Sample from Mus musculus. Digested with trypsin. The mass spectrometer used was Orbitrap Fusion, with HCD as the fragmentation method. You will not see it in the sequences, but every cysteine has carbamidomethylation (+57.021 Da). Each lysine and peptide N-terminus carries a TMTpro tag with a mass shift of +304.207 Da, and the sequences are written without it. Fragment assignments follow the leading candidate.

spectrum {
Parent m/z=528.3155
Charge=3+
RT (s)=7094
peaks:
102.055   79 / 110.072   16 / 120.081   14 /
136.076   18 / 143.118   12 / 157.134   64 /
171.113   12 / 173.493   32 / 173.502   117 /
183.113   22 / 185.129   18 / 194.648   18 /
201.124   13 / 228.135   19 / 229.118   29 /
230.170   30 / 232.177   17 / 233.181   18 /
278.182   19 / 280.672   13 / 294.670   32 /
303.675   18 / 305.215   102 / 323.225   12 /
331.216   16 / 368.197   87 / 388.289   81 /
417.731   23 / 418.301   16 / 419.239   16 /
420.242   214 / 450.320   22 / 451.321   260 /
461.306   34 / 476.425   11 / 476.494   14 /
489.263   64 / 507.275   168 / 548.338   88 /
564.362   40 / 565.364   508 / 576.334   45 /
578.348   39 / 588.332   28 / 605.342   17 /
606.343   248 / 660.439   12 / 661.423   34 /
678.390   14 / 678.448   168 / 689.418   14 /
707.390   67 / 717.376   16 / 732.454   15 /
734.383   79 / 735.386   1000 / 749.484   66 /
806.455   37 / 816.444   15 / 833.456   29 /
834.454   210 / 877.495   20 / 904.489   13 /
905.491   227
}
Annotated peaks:
451.32,y1
565.36,y2
678.45,y3
749.48,y4
420.24,b1
507.28,b2
606.34,b3
735.39,b4
834.45,b5
905.49,b6
548.34,y2-NH3
660.44,y3-H2O
661.42,y3-NH3
331.22,y3-NH3(2+)
732.45,y4-NH3
489.26,b2-H2O
588.33,b3-H2O
717.38,b4-H2O
816.44,b5-H2O
578.35,a3
707.39,a4
806.46,a5
877.50,a6
143.12,int VA-CO
157.13,int AL-CO
171.11,int VA
185.13,int AL
201.12,int VE-CO
228.14,int LN
229.12,int VE
102.06,imm(E)
305.22,cleaved tag
Likeliest peptide: N(deam)SVEVALNK (firm, 99%)
Precursor mass error: +1.5 ppm; Intensity explained: 80%; Bond coverage: 8 of 8; Order taken from the database: none